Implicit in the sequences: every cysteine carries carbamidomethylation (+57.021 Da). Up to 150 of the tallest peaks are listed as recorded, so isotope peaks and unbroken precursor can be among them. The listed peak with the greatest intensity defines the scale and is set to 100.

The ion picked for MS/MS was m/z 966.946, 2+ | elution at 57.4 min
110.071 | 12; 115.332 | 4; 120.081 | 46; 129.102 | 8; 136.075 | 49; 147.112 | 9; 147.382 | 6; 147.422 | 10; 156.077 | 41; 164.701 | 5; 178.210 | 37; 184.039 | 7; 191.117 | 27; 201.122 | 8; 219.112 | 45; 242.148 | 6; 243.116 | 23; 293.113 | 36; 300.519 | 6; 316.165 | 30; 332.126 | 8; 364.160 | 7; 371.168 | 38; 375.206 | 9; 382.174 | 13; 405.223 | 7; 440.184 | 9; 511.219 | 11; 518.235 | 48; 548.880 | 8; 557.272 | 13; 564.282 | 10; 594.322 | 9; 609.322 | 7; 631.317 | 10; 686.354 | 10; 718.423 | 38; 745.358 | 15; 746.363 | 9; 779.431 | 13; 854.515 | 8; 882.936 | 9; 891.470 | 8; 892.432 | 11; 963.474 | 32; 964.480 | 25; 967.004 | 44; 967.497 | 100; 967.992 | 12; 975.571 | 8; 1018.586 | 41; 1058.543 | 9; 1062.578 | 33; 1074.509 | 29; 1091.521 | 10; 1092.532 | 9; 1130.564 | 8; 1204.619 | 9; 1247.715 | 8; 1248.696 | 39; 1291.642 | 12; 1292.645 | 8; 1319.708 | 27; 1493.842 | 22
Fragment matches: 136.075 -> immonium Y; 518.235 -> y4; 120.081 -> immonium F; 219.112 -> b2; 156.077 -> y1; 371.168 -> y3; 293.113 -> internal YE; 963.474 -> y8; 1074.509 -> y9-NH3; 191.117 -> a2; 964.480 -> y8 13C; 745.358 -> y6; 382.174 -> b3; 1291.642 -> y11; 110.071 -> immonium H; 511.219 -> b4; 892.432 -> y7; 1091.521 -> y9; 631.317 -> y5; 1092.532 -> y9 13C; 1204.619 -> y10; 440.184 -> internal FYE; 746.363 -> y6 13C; 375.206 -> internal FNI; 1292.645 -> y11 13C; 201.122 -> internal SL; 364.160 -> b3-H2O; 242.148 -> internal LQ
What it could be:
- AFYEMSLQAFNIFSQH, 90%
Modified residues: none
Monoisotopic mass: 1931.8876 Da
Bond coverage: 13 of 15
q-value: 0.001
Observed mass: 1931.877 Da
Order not fixed by the main ion series: A1-F2, S14-Q15

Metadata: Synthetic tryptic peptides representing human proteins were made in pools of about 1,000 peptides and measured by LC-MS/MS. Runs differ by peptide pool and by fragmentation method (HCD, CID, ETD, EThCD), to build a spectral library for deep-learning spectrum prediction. The sample: run type: standard; material: synthetic tryptic peptide pool. Spectra were acquired by HCD fragmentation; the instrument was Orbitrap Fusion ETD. Material: synthetic peptides.